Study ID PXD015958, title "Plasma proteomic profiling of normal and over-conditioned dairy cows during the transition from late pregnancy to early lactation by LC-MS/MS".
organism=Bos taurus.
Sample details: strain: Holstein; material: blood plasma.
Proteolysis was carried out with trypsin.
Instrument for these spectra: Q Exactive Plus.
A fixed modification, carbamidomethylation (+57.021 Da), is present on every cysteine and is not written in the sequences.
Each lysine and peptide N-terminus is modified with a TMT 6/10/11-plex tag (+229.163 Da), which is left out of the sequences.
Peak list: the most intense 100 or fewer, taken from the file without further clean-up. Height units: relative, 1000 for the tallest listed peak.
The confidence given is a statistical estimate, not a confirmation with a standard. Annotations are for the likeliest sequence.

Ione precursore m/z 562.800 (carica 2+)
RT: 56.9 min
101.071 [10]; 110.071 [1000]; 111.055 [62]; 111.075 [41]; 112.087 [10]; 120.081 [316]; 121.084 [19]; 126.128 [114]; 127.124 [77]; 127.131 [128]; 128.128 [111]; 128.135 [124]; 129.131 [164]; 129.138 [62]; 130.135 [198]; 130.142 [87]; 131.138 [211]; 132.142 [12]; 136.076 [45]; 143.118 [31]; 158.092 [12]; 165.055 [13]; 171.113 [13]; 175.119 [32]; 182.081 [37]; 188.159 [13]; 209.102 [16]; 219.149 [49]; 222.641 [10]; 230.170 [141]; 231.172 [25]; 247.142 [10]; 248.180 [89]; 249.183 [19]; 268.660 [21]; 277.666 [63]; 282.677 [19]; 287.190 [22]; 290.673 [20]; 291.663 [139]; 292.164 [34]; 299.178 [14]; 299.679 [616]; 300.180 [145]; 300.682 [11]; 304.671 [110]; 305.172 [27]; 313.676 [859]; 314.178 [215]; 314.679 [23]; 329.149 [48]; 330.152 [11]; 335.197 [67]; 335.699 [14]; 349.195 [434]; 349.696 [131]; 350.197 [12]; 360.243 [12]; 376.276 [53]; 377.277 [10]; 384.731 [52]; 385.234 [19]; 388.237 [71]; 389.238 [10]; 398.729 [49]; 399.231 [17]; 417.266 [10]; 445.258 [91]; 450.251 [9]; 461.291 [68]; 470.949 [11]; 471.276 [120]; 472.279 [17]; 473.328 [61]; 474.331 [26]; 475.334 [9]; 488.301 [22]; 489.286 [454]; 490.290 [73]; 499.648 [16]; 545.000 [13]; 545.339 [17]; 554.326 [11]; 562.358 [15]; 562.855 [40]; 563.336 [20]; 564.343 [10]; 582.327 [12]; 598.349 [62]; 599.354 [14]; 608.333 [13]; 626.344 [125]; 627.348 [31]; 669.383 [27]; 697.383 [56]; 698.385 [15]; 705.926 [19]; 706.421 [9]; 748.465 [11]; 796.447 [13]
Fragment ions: y1 182.081; y2 329.149; b1 287.190; b2 388.237; b3 489.286; b4 626.344; b4++ 313.676; b5 697.383; b5++ 349.195; b6 796.447; b6++ 398.729; b3-H2O 471.276; b4-H2O 608.333; b4-H2O++ 304.671; a2 360.243; a3 461.291; a4 598.349; a5 669.383; AV-CO internal 143.118; AV internal 171.113; HA internal 209.102; VF-CO internal 219.149; VF internal 247.142; H immonium 110.071; F immonium 120.081; Y immonium 136.076; whole tag 230.170; reporter ion 126.128; reporter ion 127.124; reporter ion 127.131; reporter ion 128.128; reporter ion 128.135; reporter ion 129.131; reporter ion 129.138; reporter ion 130.135; reporter ion 130.142; reporter ion 131.138; H immonium isotope 111.075; F immonium isotope 121.084; reporter ion isotope 132.142; whole tag isotope 231.172; b4-H2O++ isotope 305.172; b4++ isotope 314.178; b4++ 2nd isotope 314.679; y2 isotope 330.152; b5++ isotope 349.696; b5++ 2nd isotope 350.197; b2 isotope 389.238; b6++ isotope 399.231; b3-H2O isotope 472.279; b3 isotope 490.290; a4 isotope 599.354; b4 isotope 627.348; b5 isotope 698.385
ID: GTTHAVFY
ID confidence: near certain, 99%
Modified residues: only the fixed ones
Intensity explained: 76%
Bonds covered: 7 of 7
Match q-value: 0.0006